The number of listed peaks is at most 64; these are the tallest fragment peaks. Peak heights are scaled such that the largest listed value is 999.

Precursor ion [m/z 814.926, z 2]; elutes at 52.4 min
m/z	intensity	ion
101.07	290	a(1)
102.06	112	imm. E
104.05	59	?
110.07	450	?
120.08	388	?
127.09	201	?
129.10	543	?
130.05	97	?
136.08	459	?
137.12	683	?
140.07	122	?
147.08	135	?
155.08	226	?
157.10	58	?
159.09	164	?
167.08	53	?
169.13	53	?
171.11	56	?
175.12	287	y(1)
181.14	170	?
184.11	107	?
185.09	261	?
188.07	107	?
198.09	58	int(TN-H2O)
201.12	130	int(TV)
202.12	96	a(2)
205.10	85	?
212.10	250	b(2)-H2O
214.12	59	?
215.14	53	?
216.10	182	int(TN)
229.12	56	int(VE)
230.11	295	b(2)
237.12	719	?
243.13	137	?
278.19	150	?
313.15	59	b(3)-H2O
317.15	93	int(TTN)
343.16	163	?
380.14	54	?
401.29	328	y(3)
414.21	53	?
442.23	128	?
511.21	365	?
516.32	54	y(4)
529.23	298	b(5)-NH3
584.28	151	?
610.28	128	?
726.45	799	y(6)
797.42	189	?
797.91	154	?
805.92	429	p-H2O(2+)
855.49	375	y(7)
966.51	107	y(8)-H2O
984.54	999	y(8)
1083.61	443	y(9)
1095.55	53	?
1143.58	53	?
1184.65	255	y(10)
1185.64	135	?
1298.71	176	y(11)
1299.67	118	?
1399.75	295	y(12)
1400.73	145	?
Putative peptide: QTTNTVEEPLDLIR [0.99]
Modified residues: none
Monoisotopic mass: 1627.8417 Da
Explained intensity: 46%
Cleavages seen: 10 of 13
Species: Homo sapiens
Neutral mass: 1627.837 Da

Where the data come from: Organism: Homo sapiens. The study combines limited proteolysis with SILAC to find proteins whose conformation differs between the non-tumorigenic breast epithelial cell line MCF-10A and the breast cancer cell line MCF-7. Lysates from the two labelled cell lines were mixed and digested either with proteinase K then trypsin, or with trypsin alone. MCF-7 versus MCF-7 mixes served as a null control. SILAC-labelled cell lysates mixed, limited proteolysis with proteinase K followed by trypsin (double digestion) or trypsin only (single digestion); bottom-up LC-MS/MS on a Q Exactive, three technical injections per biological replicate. Fragmented by HCD.